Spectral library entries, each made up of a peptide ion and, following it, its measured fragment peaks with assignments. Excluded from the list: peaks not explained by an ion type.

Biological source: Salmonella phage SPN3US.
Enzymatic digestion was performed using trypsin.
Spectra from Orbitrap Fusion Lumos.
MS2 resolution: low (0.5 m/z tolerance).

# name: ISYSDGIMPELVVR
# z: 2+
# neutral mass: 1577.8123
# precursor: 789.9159
"idx","Peak m/z","RelativeIntensity [%]","assignment"
"1","136.08","88","imm Y"
"2","173.12","18","a2"
"3","175.12","24","y1"
"4","201.14","26","b2"
"5","346.19","16","b3-H2O"
"6","355.13","19","y3-H2O"
"7","373.17","20","y3"
"8","486.32","22","y4"
"9","538.27","18","a5"
"10","605.22","15","b6-H2O"
"11","623.45","26","b6"
"12","708.33","19","a7"
"13","712.40","95","y6"
"14","843.45","100","y7"
"15","956.49","16","y8"
"16","1013.47","49","y9"
"17","1128.46","30","y10"
"18","1215.50","35","y11"
//
How sure: 99%

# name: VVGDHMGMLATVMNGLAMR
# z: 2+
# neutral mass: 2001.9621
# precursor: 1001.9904
"idx","Peak m/z","RelativeIntensity [%]","assignment"
"1","110.05","100","imm H"
"2","171.14","46","a2"
"3","175.07","56","y1"
"4","199.23","25","b2"
"5","480.20","87","a5"
"6","508.21","76","b5"
"7","509.23","35","b5 isotope"
"8","547.30","32","y5"
"9","639.27","43","b6"
"10","661.25","29","y6"
"11","696.26","46","b7"
"12","792.30","35","y7"
"13","817.27","35","y15(2+)"
"14","827.27","33","b8"
"15","891.43","27","y8"
"16","992.46","45","y9"
"17","1063.43","70","y10"
"18","1176.55","46","y11"
"19","1364.49","57","y13"
"20","1496.59","44","b15-NH3"
//
How sure: 99%

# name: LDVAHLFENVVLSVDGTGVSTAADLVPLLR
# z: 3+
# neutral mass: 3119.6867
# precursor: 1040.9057
"idx","Peak m/z","RelativeIntensity [%]","assignment"
"1","175.05","18","y1"
"2","201.18","10","y3(2+) or a2"
"3","481.24","22","y4-NH3"
"4","498.27","100","y4"
"5","499.24","26","y4 isotope"
"6","520.26","11","b9(2+)"
"7","536.24","14","b5"
"8","569.89","33","b10(2+)"
"9","597.33","29","y5"
"10","619.37","12","b11(2+)"
"11","649.34","20","b6"
"12","710.46","40","y6"
"13","711.37","9","y6 isotope"
"14","825.40","26","y7"
"15","896.37","31","y8 or b17-H2O(2+)"
"16","925.43","13","b8"
"17","926.32","9","b8 isotope"
"18","967.47","18","y9"
"19","968.52","11","y9 isotope"
"20","1068.53","18","y10"
"21","1069.46","9","y10 isotope"
"22","1138.45","38","b10"
"23","1139.42","18","b10 isotope"
"24","1155.51","53","y11"
"25","1156.56","25","y11 isotope"
"26","1237.56","22","b11"
"27","1238.51","13","b11 isotope"
"28","1311.65","11","y13"
//
How sure: 99%

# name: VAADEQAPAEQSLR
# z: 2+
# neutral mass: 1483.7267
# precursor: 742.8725
"idx","Peak m/z","RelativeIntensity [%]","assignment"
"1","143.09","13","a2"
"2","171.11","24","b2"
"3","175.19","5","y1"
"4","242.16","7","b3"
"5","329.17","3","a4"
"6","375.35","5","y3"
"7","458.25","4","a5"
"8","503.24","10","y4"
"9","586.30","6","a6"
"10","632.40","4","y5"
"11","685.22","4","b7"
"12","703.40","4","y6"
"13","783.46","4","y7-NH3"
"14","800.40","100","y7"
"15","801.46","9","y7 isotope"
"16","871.43","39","y8"
"17","872.42","3","y8 isotope"
"18","999.50","21","y9"
"19","1128.56","8","y10"
"20","1243.60","5","y11"
"21","1314.63","4","y12"
//
How sure: 99%